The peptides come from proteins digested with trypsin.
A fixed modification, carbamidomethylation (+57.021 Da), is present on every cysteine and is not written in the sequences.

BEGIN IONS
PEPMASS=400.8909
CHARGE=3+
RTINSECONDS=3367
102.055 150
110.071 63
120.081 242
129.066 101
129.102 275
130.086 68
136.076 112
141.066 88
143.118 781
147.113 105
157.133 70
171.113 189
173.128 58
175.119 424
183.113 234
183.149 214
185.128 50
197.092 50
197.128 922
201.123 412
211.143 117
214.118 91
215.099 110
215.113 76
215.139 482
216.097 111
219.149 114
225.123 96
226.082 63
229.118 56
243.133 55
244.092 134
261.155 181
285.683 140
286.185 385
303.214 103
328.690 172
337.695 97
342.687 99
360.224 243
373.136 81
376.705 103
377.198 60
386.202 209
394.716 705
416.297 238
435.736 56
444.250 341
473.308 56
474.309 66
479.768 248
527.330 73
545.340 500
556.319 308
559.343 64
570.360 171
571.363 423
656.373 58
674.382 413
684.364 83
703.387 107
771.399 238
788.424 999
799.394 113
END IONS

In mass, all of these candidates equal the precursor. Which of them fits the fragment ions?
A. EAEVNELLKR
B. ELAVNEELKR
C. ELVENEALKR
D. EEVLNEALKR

Answer: B
For the b and y ions, the match counts are 3 for A, 11 for B, 5 for C and 3 for D.

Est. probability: 0.99
Labelled peaks: {"788.424": "y6", "143.118": "int. AV-CO", "394.716": "y6^2", "545.340": "y4", "215.139": "a2", "175.119": "y1", "674.382": "y5", "286.185": "y2-NH3", "444.250": "y7^2", "479.768": "y8^2", "416.297": "y3", "771.399": "y6-NH3", "386.202": "y6-NH3^2", "171.113": "int. AV", "328.690": "y5-H2O^2", "102.055": "a1", "244.092": "int. NE", "216.097": "int. NE-CO", "303.214": "y2", "337.695": "y5^2", "225.123": "b2-H2O", "214.118": "int. VN", "373.136": "int. NEE", "527.330": "y4-H2O", "157.133": "int. LA-CO", "226.082": "int. NE-H2O", "656.373": "y5-H2O", "435.736": "y7-NH3^2", "243.133": "b2", "185.128": "int. LA"}